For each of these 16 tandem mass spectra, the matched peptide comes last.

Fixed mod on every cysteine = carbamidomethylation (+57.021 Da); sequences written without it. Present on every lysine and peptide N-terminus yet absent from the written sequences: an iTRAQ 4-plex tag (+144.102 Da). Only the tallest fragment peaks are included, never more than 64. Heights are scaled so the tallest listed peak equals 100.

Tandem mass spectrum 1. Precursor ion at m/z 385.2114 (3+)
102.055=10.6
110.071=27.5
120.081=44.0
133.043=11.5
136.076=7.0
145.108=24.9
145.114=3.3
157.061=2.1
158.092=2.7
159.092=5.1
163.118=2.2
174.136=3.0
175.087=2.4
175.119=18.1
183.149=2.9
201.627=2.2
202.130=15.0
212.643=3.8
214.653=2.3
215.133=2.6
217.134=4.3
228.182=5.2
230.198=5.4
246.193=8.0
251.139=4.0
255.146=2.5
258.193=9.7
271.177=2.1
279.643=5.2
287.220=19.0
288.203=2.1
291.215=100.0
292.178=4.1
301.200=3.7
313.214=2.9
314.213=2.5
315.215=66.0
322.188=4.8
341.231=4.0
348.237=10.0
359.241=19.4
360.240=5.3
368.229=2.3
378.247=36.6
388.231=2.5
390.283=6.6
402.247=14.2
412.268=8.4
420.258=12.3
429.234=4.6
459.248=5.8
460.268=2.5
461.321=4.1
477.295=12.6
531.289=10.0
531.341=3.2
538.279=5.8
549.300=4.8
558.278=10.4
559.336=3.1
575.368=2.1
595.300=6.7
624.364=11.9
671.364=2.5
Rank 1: GLPFGCSK
Confidence in the match: 90%
Precursor error: -7.0 ppm
Bonds covered: 7 of 7
Explained peaks: imm(F) at 120.08 | imm(C(cam)) at 133.04 | intact tag at 145.11 | a(1) at 174.14 | b(1) at 202.13 | a(2) at 287.22 | y(1) at 291.22 | b(2) at 315.22 | y(2)-H2O at 360.24 | y(2) at 378.25 | b(3) at 412.27 | a(4) at 531.34 | y(3) at 538.28 | b(4) at 559.34 | y(4) at 595.30

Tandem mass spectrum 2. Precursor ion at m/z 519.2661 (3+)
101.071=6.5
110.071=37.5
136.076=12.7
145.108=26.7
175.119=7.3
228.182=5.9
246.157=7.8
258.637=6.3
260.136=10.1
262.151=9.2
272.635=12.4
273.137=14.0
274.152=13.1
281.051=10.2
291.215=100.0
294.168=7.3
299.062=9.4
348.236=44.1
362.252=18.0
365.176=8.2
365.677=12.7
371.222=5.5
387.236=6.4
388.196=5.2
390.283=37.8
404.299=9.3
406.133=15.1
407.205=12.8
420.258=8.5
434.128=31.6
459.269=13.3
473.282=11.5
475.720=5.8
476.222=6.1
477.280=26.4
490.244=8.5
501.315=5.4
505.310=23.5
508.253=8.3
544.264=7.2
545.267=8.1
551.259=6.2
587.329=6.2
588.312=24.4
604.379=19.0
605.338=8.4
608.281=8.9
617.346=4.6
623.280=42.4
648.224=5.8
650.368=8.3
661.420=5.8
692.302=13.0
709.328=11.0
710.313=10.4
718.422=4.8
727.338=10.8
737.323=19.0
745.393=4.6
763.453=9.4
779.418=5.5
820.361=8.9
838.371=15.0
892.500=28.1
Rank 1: DFTDSQLQEGK
Confidence in the match: 99%
Precursor error: -0.3 ppm
Bonds covered: 10 of 10
Taxon: Mus musculus
Explained peaks: imm(Q) at 101.07 | intact tag at 145.11 | b(1) at 260.14 | y(1) at 291.22 | y(4)-H2O²⁺ at 294.17 | y(2) at 348.24 | b(2) at 407.21 | y(3)-H2O at 459.27 | y(3) at 477.28 | b(3)-H2O at 490.24 | b(3) at 508.25 | y(4)-H2O at 587.33 | y(4)-NH3 at 588.31 | y(4) at 605.34 | b(4) at 623.28 | b(5)-H2O at 692.30 | b(5) at 710.31 | y(5) at 718.42 | b(6)-H2O at 820.36 | b(6) at 838.37

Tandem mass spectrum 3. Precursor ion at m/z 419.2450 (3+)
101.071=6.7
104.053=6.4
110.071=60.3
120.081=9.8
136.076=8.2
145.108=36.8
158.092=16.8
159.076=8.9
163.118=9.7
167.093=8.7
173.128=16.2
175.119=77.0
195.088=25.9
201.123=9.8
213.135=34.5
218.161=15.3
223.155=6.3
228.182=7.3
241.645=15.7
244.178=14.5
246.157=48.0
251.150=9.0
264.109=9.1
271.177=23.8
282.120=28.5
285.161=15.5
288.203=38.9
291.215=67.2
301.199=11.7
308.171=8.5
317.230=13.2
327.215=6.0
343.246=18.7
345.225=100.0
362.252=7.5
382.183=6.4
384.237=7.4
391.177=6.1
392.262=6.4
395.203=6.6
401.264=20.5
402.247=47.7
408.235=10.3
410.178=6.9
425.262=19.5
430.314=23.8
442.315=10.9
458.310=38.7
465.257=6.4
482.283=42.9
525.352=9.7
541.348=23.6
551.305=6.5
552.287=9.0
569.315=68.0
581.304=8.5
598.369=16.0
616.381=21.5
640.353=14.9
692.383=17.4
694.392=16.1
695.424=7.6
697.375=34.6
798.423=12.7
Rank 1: TVLTGASGHLR
Confidence in the match: 99%
Precursor error: -2.7 ppm
Bonds covered: 10 of 10
Taxon: Mus musculus
Explained peaks: imm(H) at 110.07 | intact tag at 145.11 | y(1)-NH3 at 158.09 | int(TG) at 159.08 | int(GH-CO) at 167.09 | y(1) at 175.12 | int(GH) at 195.09 | y(3)²⁺ at 213.14 | a(1) at 218.16 | int(HL-CO) at 223.16 | y(4)²⁺ at 241.65 | b(1) at 246.16 | int(HL) at 251.15 | int(SGH-H2O) at 264.11 | y(2)-NH3 at 271.18 | int(SGH) at 282.12 | y(5)²⁺ at 285.16 | y(2) at 288.20 | int(GHL) at 308.17 | a(2) at 317.23 | b(2)-H2O at 327.22 | b(2) at 345.23 | int(SGHL) at 395.20 | y(3)-NH3 at 408.24 | y(3) at 425.26 | a(3) at 430.31 | b(3) at 458.31 | y(4)-NH3 at 465.26 | y(4) at 482.28 | b(4)-H2O at 541.35 | y(5)-H2O at 551.31 | y(5)-NH3 at 552.29 | y(5) at 569.32 | b(5)-H2O at 598.37 | b(5) at 616.38 | y(6) at 640.35 | y(7) at 697.38 | y(8) at 798.42

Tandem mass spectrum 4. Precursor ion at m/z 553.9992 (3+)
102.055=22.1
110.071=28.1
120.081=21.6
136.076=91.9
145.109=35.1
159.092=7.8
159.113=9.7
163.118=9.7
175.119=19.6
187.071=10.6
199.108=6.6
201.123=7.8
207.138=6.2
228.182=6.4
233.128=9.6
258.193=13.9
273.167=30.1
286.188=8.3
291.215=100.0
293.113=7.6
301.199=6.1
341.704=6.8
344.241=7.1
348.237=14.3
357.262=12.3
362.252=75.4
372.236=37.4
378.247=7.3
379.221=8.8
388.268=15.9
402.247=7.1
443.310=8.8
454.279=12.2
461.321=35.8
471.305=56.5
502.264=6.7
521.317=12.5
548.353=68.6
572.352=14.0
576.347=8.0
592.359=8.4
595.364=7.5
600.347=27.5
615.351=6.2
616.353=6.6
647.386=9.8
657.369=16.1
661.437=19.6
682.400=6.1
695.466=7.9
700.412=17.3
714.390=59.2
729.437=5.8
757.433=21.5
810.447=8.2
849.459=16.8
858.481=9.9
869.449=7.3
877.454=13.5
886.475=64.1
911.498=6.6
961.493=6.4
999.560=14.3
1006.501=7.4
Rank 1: LVNTQGELLSVAK
Confidence in the match: 99%
Precursor error: -3.2 ppm
Bonds covered: 12 of 12
Taxon: Mus musculus
Explained peaks: imm(E) at 102.06 | intact tag at 145.11 | int(GE) at 187.07 | int(LS) at 201.12 | b(1) at 258.19 | y(1) at 291.22 | y(2)-H2O at 344.24 | b(2) at 357.26 | y(2) at 362.25 | a(3) at 443.31 | b(3)-NH3 at 454.28 | y(3) at 461.32 | b(3) at 471.31 | y(4) at 548.35 | b(4) at 572.35 | y(5) at 661.44 | b(5)-H2O at 682.40 | b(5) at 700.41 | a(6) at 729.44 | b(6) at 757.43 | a(7) at 858.48 | b(7)-NH3 at 869.45 | b(7) at 886.48 | b(8) at 999.56

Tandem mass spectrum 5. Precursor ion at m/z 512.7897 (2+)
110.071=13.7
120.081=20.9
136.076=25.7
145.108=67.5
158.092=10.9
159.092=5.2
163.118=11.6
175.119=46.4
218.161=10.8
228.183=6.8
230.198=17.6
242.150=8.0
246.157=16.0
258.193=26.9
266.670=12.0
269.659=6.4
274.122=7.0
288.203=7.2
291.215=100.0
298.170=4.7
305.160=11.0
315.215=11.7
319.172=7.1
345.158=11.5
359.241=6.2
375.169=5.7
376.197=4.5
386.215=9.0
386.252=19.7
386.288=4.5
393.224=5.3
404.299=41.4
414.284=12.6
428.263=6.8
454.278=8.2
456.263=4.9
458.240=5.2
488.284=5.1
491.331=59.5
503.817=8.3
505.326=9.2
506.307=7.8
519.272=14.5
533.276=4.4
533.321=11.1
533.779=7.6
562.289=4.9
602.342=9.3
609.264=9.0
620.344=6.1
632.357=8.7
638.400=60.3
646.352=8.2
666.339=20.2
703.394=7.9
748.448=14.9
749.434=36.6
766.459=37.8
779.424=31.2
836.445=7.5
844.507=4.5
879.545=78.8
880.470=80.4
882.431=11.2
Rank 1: TICLAFR
Confidence in the match: 99%
Precursor error: -0.9 ppm
Bonds covered: 6 of 6
Taxon: Mus musculus
Explained peaks: imm(F) at 120.08 | intact tag at 145.11 | y(1)-NH3 at 158.09 | y(1) at 175.12 | a(1) at 218.16 | b(1) at 246.16 | y(2)-NH3 at 305.16 | b(2) at 359.24 | y(3)-NH3 at 376.20 | y(3) at 393.22 | y(4) at 506.31 | b(3) at 519.27 | b(4) at 632.36 | y(5) at 666.34 | b(5) at 703.39 | y(6) at 779.42

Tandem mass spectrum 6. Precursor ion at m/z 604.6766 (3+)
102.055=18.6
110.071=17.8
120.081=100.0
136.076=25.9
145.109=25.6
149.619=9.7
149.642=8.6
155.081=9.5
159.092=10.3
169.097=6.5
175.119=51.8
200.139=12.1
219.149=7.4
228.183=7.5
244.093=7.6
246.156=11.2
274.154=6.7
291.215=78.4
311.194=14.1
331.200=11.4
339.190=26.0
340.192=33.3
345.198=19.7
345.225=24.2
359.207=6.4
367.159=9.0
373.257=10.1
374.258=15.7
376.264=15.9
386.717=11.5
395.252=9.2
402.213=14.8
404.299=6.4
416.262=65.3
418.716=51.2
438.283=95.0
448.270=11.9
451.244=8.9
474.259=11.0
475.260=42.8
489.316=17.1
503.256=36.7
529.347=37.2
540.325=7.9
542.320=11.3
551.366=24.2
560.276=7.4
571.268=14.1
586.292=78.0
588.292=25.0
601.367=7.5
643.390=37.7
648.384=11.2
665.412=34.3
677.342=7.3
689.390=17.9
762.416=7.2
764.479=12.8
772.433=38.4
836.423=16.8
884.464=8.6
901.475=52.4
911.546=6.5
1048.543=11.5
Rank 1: SLAINEEFVNIFK
Confidence in the match: 99%
Precursor error: +0.4 ppm
Bonds covered: 11 of 12
Taxon: Mus musculus
Explained peaks: imm(E) at 102.06 | imm(F) at 120.08 | intact tag at 145.11 | int(NE) at 244.09 | y(1) at 291.22 | b(2) at 345.23 | b(3) at 416.26 | y(2) at 438.28 | b(4) at 529.35 | y(3) at 551.37 | b(5) at 643.39 | y(4)-NH3 at 648.38 | y(4) at 665.41 | y(5) at 764.48 | b(6) at 772.43 | b(7) at 901.48 | y(6) at 911.55 | b(8) at 1048.54

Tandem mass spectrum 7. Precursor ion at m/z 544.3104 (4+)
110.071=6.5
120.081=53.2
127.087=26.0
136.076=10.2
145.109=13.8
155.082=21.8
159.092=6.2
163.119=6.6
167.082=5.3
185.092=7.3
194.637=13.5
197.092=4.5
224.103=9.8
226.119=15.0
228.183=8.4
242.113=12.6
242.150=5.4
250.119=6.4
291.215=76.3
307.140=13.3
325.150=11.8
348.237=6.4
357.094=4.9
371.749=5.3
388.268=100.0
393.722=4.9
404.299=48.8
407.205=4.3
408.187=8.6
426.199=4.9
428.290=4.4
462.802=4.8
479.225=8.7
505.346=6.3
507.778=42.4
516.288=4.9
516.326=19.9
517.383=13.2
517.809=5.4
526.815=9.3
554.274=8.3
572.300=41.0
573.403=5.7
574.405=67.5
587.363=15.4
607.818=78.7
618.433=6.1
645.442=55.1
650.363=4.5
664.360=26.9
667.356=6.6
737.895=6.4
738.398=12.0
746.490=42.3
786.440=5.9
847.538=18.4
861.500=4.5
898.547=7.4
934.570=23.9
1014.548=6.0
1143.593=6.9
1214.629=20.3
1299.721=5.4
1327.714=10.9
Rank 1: RWGLEIDEALFLAGAPK
Confidence in the match: 99%
Precursor error: -0.6 ppm
Bonds covered: 10 of 16
Taxon: Mus musculus
Explained peaks: imm(F) at 120.08 | intact tag at 145.11 | imm(W) at 159.09 | y(2)²⁺ at 194.64 | int(GAP) at 226.12 | int(LAG) at 242.15 | y(1) at 291.22 | y(2) at 388.27 | b(5)²⁺ at 393.72 | b(7)²⁺ at 507.78 | y(4) at 516.33 | b(8)²⁺ at 572.30 | y(5) at 587.36 | b(9)²⁺ at 607.82 | b(10)²⁺ at 664.36 | b(11)²⁺ at 737.90 | b(5) at 786.44 | b(7) at 1014.55 | b(8) at 1143.59 | b(9) at 1214.63 | a(10) at 1299.72 | b(10) at 1327.71

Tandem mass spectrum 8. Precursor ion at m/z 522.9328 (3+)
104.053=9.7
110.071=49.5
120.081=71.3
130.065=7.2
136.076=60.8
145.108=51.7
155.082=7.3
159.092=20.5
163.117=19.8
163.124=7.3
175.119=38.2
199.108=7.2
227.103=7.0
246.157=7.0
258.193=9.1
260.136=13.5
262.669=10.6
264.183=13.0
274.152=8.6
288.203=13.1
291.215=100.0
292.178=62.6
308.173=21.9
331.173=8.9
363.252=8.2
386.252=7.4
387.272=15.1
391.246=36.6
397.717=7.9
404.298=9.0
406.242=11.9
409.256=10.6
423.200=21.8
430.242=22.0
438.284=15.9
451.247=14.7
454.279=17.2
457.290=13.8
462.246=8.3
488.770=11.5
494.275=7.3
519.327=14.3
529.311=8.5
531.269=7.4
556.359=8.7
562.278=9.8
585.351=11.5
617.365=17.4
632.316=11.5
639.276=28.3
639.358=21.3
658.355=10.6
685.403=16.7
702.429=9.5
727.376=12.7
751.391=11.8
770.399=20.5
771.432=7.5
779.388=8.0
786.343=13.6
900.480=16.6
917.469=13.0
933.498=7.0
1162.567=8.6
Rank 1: YPGSTFMDHVLR
Confidence in the match: 99%
Precursor error: -1.1 ppm
Bonds covered: 10 of 11
Taxon: Mus musculus
Explained peaks: imm(M) at 104.05 | imm(H) at 110.07 | imm(F) at 120.08 | imm(Y) at 136.08 | intact tag at 145.11 | y(1) at 175.12 | y(4)²⁺ at 262.67 | y(2) at 288.20 | b(1) at 308.17 | y(3) at 387.27 | b(3) at 462.25 | b(4)-H2O at 531.27 | b(5)-H2O at 632.32 | y(5) at 639.36 | y(6) at 770.40 | b(6)-H2O at 779.39 | y(7) at 917.47 | y(10) at 1162.57

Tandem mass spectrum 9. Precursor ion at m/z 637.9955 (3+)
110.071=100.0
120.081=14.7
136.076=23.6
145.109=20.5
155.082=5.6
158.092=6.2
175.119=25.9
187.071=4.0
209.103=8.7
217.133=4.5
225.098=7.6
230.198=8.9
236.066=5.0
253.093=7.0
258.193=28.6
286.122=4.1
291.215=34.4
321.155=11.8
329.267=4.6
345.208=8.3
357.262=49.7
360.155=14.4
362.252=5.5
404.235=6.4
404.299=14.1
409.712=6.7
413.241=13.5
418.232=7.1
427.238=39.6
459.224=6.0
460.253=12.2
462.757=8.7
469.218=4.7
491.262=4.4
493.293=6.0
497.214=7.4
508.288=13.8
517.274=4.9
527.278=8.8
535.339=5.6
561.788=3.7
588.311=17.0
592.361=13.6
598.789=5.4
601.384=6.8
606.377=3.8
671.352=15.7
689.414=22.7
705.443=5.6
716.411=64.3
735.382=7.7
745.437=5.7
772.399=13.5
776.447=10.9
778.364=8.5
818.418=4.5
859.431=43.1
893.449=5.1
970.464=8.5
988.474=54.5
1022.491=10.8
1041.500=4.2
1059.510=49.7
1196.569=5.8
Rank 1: LVPFDHAESTYGLYR
Confidence in the match: 99%
Precursor error: -0.1 ppm
Bonds covered: 11 of 14
Explained peaks: imm(H) at 110.07 | imm(F) at 120.08 | imm(Y) at 136.08 | intact tag at 145.11 | y(1)-NH3 at 158.09 | y(1) at 175.12 | int(HA) at 209.10 | int(DH-CO) at 225.10 | a(1) at 230.20 | int(DH) at 253.09 | b(1) at 258.19 | y(2)-NH3 at 321.16 | a(2) at 329.27 | b(2) at 357.26 | int(PFD) at 360.16 | b(6)-H2O²⁺ at 418.23 | b(6)²⁺ at 427.24 | int(VPFD) at 459.22 | b(7)²⁺ at 462.76 | y(4)-NH3 at 491.26 | int(PFDH) at 497.21 | y(4) at 508.29 | b(8)²⁺ at 527.28 | b(9)-H2O²⁺ at 561.79 | y(10)²⁺ at 598.79 | b(4) at 601.38 | y(5) at 671.35 | b(5) at 716.41 | y(6) at 772.40 | y(13)²⁺ at 778.36 | y(7) at 859.43 | y(8)-H2O at 970.46 | y(8) at 988.47 | y(9)-H2O at 1041.50 | y(9) at 1059.51 | y(10) at 1196.57

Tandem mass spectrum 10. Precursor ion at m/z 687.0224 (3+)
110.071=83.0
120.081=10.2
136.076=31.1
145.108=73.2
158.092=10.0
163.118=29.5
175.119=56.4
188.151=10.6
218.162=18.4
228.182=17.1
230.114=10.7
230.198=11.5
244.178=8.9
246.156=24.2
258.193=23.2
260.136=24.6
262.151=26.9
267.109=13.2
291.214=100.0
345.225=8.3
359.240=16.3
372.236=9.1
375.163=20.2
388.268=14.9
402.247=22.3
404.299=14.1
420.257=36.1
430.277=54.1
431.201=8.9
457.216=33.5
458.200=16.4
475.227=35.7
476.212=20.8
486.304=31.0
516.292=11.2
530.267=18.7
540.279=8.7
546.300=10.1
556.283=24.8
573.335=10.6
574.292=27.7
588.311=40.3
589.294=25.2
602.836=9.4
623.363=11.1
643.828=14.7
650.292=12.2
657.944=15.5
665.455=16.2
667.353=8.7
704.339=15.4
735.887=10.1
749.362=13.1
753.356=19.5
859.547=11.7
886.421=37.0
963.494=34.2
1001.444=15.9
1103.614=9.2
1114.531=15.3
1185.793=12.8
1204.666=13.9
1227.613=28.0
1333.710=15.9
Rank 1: DDTLHETEDVKEAIR
Confidence in the match: 99%
Precursor error: -0.9 ppm
Bonds covered: 11 of 14
Taxon: Mus musculus
Explained peaks: imm(H) at 110.07 | intact tag at 145.11 | y(1)-NH3 at 158.09 | y(1) at 175.12 | b(1) at 260.14 | y(3) at 359.24 | b(2) at 375.16 | y(6)²⁺ at 430.28 | b(3)-H2O at 458.20 | b(3) at 476.21 | b(4) at 589.29 | y(9)²⁺ at 602.84 | b(10)²⁺ at 650.29 | y(10)²⁺ at 667.35 | y(11)²⁺ at 735.89 | y(6) at 859.55 | y(8) at 1103.61 | y(9) at 1204.67 | y(10) at 1333.71

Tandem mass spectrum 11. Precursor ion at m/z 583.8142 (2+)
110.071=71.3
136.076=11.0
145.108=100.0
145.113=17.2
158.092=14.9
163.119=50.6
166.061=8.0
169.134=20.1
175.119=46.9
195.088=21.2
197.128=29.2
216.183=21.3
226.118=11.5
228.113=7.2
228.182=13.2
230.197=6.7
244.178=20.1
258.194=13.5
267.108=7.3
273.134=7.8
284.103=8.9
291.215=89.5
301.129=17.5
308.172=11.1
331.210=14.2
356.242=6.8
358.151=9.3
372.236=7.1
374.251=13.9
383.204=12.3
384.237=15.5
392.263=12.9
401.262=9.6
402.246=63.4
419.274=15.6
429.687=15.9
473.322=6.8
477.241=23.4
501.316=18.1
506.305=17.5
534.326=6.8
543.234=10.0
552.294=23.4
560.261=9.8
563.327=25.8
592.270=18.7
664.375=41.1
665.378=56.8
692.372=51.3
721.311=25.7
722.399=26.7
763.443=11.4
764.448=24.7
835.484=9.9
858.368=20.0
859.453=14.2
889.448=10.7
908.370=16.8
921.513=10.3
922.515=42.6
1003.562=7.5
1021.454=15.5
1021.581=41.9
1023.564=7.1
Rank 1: YHGICTK
Confidence in the match: 98%
Precursor error: -1.6 ppm
Bonds covered: 6 of 6
Taxon: Mus musculus
Explained peaks: imm(H) at 110.07 | imm(Y) at 136.08 | intact tag at 145.11 | y(1) at 291.22 | b(1) at 308.17 | y(2)-H2O at 374.25 | y(2) at 392.26 | y(3) at 552.29 | y(4) at 665.38 | y(5) at 722.40 | y(6) at 859.45

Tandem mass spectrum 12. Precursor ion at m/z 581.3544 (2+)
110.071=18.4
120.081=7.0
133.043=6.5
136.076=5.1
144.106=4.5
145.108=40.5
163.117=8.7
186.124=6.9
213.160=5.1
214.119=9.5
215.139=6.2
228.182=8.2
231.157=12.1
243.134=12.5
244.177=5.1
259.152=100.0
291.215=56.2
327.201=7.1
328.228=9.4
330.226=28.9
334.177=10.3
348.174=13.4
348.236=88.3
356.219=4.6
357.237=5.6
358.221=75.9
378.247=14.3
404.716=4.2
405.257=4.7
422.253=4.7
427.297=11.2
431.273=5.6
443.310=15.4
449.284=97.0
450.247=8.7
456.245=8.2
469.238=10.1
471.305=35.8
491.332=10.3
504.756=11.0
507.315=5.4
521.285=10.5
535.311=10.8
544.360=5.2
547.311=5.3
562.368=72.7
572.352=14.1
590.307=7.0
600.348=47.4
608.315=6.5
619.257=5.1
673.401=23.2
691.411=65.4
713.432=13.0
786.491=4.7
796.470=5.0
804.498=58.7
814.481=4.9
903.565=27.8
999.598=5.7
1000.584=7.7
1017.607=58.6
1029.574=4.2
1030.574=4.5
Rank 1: NVLELTGK
Confidence in the match: 99%
Precursor error: -5.7 ppm
Bonds covered: 7 of 7
Taxon: Mus musculus
Explained peaks: intact tag at 145.11 | int(VL) at 213.16 | int(LT) at 215.14 | a(1) at 231.16 | int(LE) at 243.13 | b(1) at 259.15 | y(1) at 291.22 | a(2) at 330.23 | y(2) at 348.24 | int(LEL) at 356.22 | b(2) at 358.22 | y(3)-H2O at 431.27 | a(3) at 443.31 | y(3) at 449.28 | b(3) at 471.31 | y(4)-H2O at 544.36 | y(4) at 562.37 | parent-H2O²⁺ at 572.35 | b(4) at 600.35 | y(5)-H2O at 673.40 | y(5) at 691.41 | b(5) at 713.43 | y(6)-H2O at 786.49 | b(6)-H2O at 796.47 | y(6) at 804.50 | b(6) at 814.48 | y(7) at 903.57

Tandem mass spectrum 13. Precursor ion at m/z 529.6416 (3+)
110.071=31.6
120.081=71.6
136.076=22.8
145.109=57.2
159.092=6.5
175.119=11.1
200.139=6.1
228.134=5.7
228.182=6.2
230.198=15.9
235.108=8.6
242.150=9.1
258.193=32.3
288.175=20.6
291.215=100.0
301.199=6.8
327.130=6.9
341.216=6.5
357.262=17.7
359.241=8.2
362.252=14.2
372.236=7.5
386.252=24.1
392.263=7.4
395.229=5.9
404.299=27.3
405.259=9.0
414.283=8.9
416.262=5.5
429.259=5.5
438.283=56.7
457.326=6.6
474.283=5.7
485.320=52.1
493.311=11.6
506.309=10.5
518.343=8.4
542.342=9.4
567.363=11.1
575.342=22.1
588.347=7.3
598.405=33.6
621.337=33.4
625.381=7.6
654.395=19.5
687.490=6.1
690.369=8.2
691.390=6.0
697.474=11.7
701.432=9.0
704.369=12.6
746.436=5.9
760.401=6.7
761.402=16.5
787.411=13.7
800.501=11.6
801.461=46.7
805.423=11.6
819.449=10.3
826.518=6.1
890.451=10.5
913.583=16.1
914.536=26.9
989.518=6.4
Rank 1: IQVLVEADHFK
Confidence in the match: 99%
Precursor error: -2.6 ppm
Bonds covered: 10 of 10
Taxon: Mus musculus
Explained peaks: imm(H) at 110.07 | imm(F) at 120.08 | intact tag at 145.11 | int(QV-CO) at 200.14 | int(QV) at 228.13 | a(1) at 230.20 | b(1) at 258.19 | y(3)²⁺ at 288.18 | y(1) at 291.22 | int(QVL) at 341.22 | b(2) at 386.25 | y(2) at 438.28 | a(3) at 457.33 | b(3) at 485.32 | y(3) at 575.34 | b(4) at 598.41 | y(4) at 690.37 | b(5) at 697.47 | y(5) at 761.40 | b(6) at 826.52 | y(6) at 890.45 | y(7) at 989.52

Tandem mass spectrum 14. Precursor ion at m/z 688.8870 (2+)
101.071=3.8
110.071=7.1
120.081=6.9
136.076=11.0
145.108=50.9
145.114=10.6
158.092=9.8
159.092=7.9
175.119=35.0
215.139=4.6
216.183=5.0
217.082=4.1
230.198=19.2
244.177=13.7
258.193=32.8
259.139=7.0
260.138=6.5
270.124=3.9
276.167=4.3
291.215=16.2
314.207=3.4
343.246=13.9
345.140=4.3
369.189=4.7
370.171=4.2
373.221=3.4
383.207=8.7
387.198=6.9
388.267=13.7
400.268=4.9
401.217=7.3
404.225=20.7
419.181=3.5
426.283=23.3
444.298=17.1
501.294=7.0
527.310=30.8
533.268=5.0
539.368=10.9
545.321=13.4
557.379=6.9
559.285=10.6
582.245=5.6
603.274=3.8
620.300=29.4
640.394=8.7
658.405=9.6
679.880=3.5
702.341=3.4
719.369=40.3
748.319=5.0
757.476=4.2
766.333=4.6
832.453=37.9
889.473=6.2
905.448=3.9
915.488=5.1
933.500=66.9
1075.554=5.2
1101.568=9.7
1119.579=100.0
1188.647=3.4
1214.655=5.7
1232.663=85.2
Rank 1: LWTLVSEQTR
Confidence in the match: 99%
Precursor error: +0.9 ppm
Bonds covered: 9 of 9
Taxon: Mus musculus
Explained peaks: imm(Q) at 101.07 | intact tag at 145.11 | y(1)-NH3 at 158.09 | imm(W) at 159.09 | y(1) at 175.12 | int(TL) at 215.14 | int(SE) at 217.08 | a(1) at 230.20 | b(1) at 258.19 | y(2)-NH3 at 259.14 | y(2) at 276.17 | int(TLV) at 314.21 | int(SEQ) at 345.14 | int(WTL-H2O) at 383.21 | y(3)-NH3 at 387.20 | int(WTL) at 401.22 | y(3) at 404.23 | b(3)-H2O at 527.31 | y(4) at 533.27 | b(3) at 545.32 | y(5)-NH3 at 603.27 | y(5) at 620.30 | b(4)-H2O at 640.39 | b(4) at 658.41 | parent-H2O²⁺ at 679.88 | y(6)-NH3 at 702.34 | y(6) at 719.37 | b(5) at 757.48 | y(7) at 832.45 | y(8)-H2O at 915.49 | y(8) at 933.50 | y(9)-H2O at 1101.57 | y(9) at 1119.58

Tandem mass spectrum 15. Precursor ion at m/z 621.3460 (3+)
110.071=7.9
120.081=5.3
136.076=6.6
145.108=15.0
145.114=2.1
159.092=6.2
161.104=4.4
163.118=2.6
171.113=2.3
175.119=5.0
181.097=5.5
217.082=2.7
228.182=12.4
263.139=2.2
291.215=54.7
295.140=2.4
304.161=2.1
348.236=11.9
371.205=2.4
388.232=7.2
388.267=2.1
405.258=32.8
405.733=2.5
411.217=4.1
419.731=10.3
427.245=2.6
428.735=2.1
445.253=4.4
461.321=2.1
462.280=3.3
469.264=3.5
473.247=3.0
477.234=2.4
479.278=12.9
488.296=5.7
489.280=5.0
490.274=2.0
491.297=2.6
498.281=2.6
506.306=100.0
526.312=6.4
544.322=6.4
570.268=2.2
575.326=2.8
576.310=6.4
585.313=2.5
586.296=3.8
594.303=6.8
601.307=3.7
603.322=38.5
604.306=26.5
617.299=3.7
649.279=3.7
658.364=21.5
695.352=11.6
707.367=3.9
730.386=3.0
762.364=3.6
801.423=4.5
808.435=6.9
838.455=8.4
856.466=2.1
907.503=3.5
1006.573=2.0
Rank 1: VNSVNPTVVLTDMGK
Confidence in the match: 99%
Precursor error: -3.3 ppm
Bonds covered: 11 of 14
Taxon: Mus musculus
Explained peaks: intact tag at 145.11 | y(1) at 291.22 | y(2) at 348.24 | b(3)-H2O at 427.25 | b(3) at 445.25 | y(3) at 479.28 | b(4)-H2O at 526.31 | b(4) at 544.32 | y(4) at 594.30 | b(5) at 658.36 | y(5) at 695.35 | y(14)-NH3²⁺ at 801.42 | y(6) at 808.44 | b(7)-H2O at 838.46 | b(7) at 856.47 | y(7) at 907.50 | y(8) at 1006.57

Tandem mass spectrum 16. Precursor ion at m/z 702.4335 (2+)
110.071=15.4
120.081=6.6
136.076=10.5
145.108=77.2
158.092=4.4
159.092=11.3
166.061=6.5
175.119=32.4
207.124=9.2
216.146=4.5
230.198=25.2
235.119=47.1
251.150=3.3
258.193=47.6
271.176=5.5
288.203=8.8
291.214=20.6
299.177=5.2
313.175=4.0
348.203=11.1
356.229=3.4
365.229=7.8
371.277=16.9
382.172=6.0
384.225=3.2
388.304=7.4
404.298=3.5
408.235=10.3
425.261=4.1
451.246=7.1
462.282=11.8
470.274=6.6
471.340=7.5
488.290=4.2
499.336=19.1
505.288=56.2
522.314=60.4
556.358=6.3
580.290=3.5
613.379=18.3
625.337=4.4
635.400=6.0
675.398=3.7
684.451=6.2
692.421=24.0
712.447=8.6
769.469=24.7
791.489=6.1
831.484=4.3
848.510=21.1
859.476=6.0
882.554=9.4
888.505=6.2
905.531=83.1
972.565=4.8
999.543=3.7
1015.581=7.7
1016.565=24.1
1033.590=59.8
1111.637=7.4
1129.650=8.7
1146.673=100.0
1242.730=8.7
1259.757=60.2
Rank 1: ILQGGVGIPHIR
Confidence in the match: 99%
Precursor error: -0.4 ppm
Bonds covered: 11 of 11
Taxon: Mus musculus
Explained peaks: imm(H) at 110.07 | intact tag at 145.11 | y(1)-NH3 at 158.09 | y(1) at 175.12 | int(PH-CO) at 207.12 | a(1) at 230.20 | int(PH) at 235.12 | int(HI) at 251.15 | b(1) at 258.19 | y(2)-NH3 at 271.18 | y(2) at 288.20 | int(IPH) at 348.20 | b(2) at 371.28 | y(3)-NH3 at 408.24 | y(3) at 425.26 | a(3) at 471.34 | b(3) at 499.34 | y(4)-NH3 at 505.29 | y(4) at 522.31 | b(4) at 556.36 | b(5) at 613.38 | y(5) at 635.40 | y(6)-NH3 at 675.40 | a(6) at 684.45 | y(6) at 692.42 | b(6) at 712.45 | b(7) at 769.47 | y(7) at 791.49 | y(8)-NH3 at 831.48 | y(8) at 848.51 | b(8) at 882.55 | y(9)-NH3 at 888.51 | y(9) at 905.53 | y(10)-NH3 at 1016.57 | y(10) at 1033.59 | y(11)-NH3 at 1129.65 | y(11) at 1146.67

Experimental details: Sampled organism(s): Mus musculus. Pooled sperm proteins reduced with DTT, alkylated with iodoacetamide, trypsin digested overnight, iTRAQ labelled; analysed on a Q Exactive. Recorded for this sample: material: sperm; itraq mix: Cmtm4 knockout and wild type. The sample was digested using trypsin. MS used: Q Exactive.